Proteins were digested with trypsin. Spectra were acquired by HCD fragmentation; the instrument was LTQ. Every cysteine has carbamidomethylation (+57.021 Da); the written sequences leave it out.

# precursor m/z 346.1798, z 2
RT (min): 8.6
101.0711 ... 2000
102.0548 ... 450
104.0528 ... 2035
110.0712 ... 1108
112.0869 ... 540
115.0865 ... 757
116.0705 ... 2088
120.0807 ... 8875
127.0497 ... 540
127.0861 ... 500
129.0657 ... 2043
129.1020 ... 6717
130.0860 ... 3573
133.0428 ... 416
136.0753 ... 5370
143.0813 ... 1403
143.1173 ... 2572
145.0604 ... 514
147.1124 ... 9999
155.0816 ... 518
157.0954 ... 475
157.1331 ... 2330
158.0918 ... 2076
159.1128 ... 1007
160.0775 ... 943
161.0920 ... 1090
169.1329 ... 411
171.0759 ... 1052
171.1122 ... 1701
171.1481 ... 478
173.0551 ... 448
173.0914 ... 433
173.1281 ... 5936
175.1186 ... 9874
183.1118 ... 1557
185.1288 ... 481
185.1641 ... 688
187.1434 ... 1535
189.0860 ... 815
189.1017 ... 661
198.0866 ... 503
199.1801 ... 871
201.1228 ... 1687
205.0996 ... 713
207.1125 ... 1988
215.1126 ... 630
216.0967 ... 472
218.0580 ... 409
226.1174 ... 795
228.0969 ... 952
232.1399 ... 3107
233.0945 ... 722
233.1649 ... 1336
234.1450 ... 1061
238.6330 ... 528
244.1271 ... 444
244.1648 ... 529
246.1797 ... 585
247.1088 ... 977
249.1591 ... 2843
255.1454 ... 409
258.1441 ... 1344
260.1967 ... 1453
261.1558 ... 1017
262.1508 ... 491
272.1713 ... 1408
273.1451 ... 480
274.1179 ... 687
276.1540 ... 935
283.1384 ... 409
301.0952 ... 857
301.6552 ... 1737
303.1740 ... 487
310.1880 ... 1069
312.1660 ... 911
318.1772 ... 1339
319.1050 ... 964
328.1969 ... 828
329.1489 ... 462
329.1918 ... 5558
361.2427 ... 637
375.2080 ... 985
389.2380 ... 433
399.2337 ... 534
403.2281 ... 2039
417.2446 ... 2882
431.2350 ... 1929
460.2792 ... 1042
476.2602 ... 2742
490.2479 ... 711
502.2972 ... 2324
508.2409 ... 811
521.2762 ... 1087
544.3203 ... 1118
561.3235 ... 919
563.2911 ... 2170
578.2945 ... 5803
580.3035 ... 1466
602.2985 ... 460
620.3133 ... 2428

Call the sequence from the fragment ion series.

The precursor, m/z 346.1798 with charge state 2+, has neutral mass 690.345 Da.

y fragments, read from the C-terminus, starting with one water and one proton (19.018):
y1 175.1186: +156.1008 = R
y2 272.1713: +97.0527 = P
y3 329.1918: +57.0205 = G
y4 476.2602: +147.0684 = F
y5 563.2911: +87.0309 = S
y6 620.3133: +57.0222 = G
Beyond the last y ion, up to the whole peptide (MH+): 71.04 = A

b ladder (N-terminus first), start = proton (1.007):
b? 129.0657: +128.0584 = tentatively Q, or A + G, order unknown
b? 216.0967: +87.0310 = S

The peptide that matches is AGSFGPR, with a calculated mass of 690.345 Da.

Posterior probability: 99%
Ion assignments: [(101.07, "a2"), (112.09, "immonium R-NH3"), (120.08, "immonium F"), (129.07, "b2"), (158.09, "y1-NH3"), (175.12, "y1"), (198.09, "b3-H2O"), (216.10, "b3"), (238.63, "y4++"), (255.15, "y2-NH3"), (272.17, "y2"), (273.15, "y5-H2O++"), (301.66, "y6-H2O++"), (312.17, "y3-NH3"), (329.19, "y3"), (476.26, "y4"), (563.29, "y5"), (602.30, "y6-H2O"), (620.31, "y6")]